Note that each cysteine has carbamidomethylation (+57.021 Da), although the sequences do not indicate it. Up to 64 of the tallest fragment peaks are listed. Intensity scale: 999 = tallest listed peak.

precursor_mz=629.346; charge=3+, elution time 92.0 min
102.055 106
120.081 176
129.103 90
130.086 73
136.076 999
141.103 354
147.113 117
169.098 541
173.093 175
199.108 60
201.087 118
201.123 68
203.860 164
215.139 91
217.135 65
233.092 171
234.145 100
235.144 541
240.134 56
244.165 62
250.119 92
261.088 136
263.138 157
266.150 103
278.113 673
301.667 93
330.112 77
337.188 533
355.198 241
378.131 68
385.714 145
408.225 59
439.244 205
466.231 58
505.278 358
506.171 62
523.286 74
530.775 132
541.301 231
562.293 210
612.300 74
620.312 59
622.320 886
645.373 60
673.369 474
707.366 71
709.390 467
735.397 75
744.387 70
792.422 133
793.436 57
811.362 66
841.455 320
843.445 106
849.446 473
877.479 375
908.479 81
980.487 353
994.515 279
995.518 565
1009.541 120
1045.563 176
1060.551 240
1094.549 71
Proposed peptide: PAPAPAPAPAPAPAPAPEAPK
Assignment confidence: firm, 99%
Modified residues: none; Elemental formula: C88H136N22O24; Monoisotopic mass: 1885.0098 Da; Backbone bonds with an ion: 11 of 20; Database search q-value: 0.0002; Protein: Myosin light chain 4 (MYL4, P12829); Location: 15-35; Precursor neutral mass: 1885.016 Da; Order not shown by the fragments: P1-A2, P5-A6, P7-A8, P9-A10, P11-A12, P13-A14, P15-A16, P17-A19
Fragment matches: y(1) 147.113 | y(2) 244.165 | y(5) 541.301 | y(7) 709.390 | y(7)++ 355.198 | y(9) 877.479 | y(9)++ 439.244 | y(11) 1045.563 | y(11)++ 523.286 | b(2) 169.098 | b(3) 266.150 | b(4) 337.188 | b(6) 505.278 | b(8) 673.369 | b(10) 841.455 | b(12) 1009.541 | y(1)-H2O 129.103 | y(1)-NH3 130.086 | a(2) 141.103 | a(8) 645.373 | internal APA 240.134 | internal PAPEA 466.231 | immonium E 102.055

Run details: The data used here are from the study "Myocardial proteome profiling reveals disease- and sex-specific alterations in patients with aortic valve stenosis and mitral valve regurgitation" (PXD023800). The sample originates from Homo sapiens. Sample conditions: run type: pooled QC; method: Q Exactive HF-X, label-free data-dependent acquisition, unfractionated. Digestion of the proteins employed trypsin. Method used for fragmentation: HCD.